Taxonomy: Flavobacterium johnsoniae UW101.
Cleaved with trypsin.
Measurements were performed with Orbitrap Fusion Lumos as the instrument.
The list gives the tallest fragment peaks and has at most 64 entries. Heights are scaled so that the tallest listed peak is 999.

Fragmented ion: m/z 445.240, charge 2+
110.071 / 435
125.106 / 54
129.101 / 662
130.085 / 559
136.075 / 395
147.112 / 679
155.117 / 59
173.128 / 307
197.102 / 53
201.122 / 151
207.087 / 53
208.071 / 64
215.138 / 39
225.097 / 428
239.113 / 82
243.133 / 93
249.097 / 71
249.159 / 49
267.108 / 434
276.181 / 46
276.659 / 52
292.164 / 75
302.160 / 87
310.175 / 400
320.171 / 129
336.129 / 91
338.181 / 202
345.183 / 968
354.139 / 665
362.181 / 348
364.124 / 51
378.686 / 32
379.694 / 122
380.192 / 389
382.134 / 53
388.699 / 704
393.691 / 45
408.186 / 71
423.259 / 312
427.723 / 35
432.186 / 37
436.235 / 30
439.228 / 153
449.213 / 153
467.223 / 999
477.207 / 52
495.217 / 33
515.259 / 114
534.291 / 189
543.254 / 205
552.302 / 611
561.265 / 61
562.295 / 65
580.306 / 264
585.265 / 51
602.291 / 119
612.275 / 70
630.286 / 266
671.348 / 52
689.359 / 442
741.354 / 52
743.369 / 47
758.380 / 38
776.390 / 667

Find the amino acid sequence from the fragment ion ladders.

A precursor at m/z 445.240 with charge 2+ means a neutral mass of 888.465 Da.

y series | from C-terminus | start H2O + H+ (19.018):
y1 147.112: +128.094 = K
y2 310.175: +163.063 = Y
y3 423.259: +113.084 = L/I
y4 552.302: +129.043 = E
y5 689.359: +137.057 = H
y6 776.390: +87.031 = S
Taking the last y ion from MH+ leaves 113.08 = L/I

b series | from N-terminus | start H+ (1.007):
b2 201.122: +200.115 = perhaps L/I + S, or T + V (order unknown)
b3 338.181: +137.059 = H
b4 467.223: +129.042 = E
b5 580.306: +113.083 = L/I
b6 743.369: +163.063 = Y
From the last b ion to the whole peptide (MH+, less water): 128.09 = K

The peptide LSHELYK is the match, with a theoretical mass of 888.471 Da. The steps do not tell L from I, so the letters chosen there are not shown by the ladders.

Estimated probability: 99%
Annotated peaks: y1 (147.112) | y2 (310.175) | y3 (423.259) | y4 (552.302) | y5 (689.359) | y5 2+ (345.183) | y6 (776.390) | y6 2+ (388.699) | b2 (201.122) | b3 (338.181) | b4 (467.223) | b5 (580.306) | b6 (743.369) | y1-H2O (129.101) | y1-NH3 (130.085) | y2-H2O (292.164) | y4-H2O (534.291) | y5-H2O (671.348) | y6-H2O (758.380) | y6-H2O 2+ (379.694) | b3-H2O (320.171) | b4-H2O (449.213) | b5-H2O (562.295) | a2 (173.128) | a4 (439.228) | p-H2O 2+ (436.235) | int. SH-CO (197.102) | int. SH-H2O (207.087) | int. EL-CO (215.138) | int. SH (225.097) | int. HE-CO (239.113) | int. EL (243.133) | int. HE-H2O (249.097) | int. HE (267.108) | int. SHE-H2O (336.129) | int. SHE (354.139) | int. HEL-H2O (362.181) | int. HEL (380.192) | int. HELY (543.254) | immonium H (110.071) | immonium Y (136.075)